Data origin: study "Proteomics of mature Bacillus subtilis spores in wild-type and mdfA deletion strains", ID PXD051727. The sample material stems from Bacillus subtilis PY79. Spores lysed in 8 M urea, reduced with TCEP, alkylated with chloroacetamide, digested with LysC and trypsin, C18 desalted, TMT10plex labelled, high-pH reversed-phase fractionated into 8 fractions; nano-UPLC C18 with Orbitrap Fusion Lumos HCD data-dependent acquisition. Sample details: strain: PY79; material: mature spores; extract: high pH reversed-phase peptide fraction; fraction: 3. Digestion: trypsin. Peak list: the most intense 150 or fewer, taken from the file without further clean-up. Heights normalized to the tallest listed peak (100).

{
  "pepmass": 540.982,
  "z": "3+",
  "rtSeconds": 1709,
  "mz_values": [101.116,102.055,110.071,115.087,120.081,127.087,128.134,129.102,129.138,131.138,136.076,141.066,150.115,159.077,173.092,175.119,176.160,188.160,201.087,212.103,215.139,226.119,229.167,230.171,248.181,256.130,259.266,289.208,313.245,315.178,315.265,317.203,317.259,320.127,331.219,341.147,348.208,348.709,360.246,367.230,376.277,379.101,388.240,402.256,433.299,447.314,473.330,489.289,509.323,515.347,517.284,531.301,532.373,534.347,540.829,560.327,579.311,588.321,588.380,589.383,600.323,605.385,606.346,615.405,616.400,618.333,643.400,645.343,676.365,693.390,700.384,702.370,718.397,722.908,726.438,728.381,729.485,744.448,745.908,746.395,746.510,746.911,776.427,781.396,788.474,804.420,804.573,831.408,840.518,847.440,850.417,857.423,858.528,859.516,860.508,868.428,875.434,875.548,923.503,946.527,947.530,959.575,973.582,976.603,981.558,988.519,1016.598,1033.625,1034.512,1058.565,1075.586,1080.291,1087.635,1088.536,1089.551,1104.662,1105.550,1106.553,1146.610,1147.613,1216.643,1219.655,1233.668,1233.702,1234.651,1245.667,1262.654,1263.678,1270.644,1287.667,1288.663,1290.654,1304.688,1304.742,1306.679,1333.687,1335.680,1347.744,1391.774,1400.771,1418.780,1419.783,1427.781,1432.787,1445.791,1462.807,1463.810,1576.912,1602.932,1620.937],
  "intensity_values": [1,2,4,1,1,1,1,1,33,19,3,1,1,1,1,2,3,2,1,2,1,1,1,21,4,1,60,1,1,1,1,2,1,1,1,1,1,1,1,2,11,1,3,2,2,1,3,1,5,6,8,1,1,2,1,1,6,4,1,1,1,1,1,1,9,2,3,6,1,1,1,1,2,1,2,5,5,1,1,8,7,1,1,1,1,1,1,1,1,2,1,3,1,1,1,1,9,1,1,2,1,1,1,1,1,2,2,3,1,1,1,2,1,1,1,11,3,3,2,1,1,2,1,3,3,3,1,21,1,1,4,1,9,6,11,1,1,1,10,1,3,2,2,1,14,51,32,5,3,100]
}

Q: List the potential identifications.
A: {"(tmt)-SAEAGTELTRK(tmt)": "99%"}

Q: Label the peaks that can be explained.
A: 102.055 imm E, 128.134 tag reporter, 129.138 tag reporter, 131.138 tag reporter, 230.171 intact tag, 289.208 a1, 317.203 b1, 360.246 a2, 376.277 y1, 388.240 b2, 489.289 a3, 515.347 y2-NH3, 517.284 b3, 560.327 a4, 588.321 b4, 616.400 y3-NH3, 645.343 b5, 718.397 a6, 728.381 b6-H2O, 729.485 y4-NH3, 746.395 b6, 746.510 y4, 847.440 a7, 857.423 b7-H2O, 858.528 y5-NH3, 875.434 b7, 875.548 y5, 959.575 y6-NH3, 976.603 y6, 988.519 b8, 1016.598 y7-NH3, 1033.625 y7, 1087.635 y8-NH3, 1104.662 y8, 1233.702 y9, 1245.667 b10, 1304.742 y10, 1620.937 prec

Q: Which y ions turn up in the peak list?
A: y1, y4, y5, y6, y7, y8, y9 and y10.